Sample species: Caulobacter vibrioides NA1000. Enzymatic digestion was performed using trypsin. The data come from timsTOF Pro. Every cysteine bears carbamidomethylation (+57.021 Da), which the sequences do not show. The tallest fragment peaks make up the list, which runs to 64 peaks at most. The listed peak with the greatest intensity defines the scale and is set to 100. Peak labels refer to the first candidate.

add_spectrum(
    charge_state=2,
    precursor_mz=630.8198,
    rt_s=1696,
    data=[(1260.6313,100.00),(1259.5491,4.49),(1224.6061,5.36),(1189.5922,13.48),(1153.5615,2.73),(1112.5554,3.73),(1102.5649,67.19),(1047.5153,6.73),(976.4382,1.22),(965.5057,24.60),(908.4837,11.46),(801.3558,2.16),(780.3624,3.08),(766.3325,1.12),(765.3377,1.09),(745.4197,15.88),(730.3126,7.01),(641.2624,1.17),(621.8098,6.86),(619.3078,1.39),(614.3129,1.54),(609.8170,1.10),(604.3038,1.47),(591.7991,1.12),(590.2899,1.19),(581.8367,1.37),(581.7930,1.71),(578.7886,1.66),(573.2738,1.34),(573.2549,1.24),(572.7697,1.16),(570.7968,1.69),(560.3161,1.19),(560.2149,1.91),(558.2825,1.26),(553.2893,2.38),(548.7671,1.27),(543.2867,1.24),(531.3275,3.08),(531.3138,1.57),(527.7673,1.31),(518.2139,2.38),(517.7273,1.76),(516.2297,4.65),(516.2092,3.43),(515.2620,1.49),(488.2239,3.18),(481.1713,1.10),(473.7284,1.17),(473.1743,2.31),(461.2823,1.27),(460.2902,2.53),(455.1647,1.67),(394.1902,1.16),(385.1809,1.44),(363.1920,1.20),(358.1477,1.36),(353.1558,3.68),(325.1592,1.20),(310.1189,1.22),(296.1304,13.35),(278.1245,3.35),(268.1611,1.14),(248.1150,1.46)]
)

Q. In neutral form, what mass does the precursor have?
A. 1259.625 Da = 2 × (m/z − 1.00728).

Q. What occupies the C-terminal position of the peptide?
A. Arginine (R)

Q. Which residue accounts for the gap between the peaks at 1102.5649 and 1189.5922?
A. Between the peaks lies a gap of 87.0273, matching serine (S), for which the residue mass is 87.0320.

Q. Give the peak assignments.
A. 460.2902: y(4), 531.3275: y(5) +A, 745.4197: y(7) +DV, 908.4837: y(8) +Y, 965.5057: y(9) +G, 1102.5649: y(10) +H, 1189.5922: y(11) +S, 296.1304: b(3) +ASH, 353.1558: b(4) +G, 516.2297: b(5) +Y, 730.3126: b(7) +DV, 801.3558: b(8) +A, 278.1245: b(3)-H2O, 325.1592: a(4), 488.2239: a(5), 621.8098: precursor-H2O 2+, 1260.6313: precursor, 473.1743: HGYD internal

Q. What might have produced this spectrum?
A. ASHGYDVALTAR (confident)

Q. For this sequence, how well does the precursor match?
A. From the calculated m/z, 630.8202, an error of -0.6 ppm follows.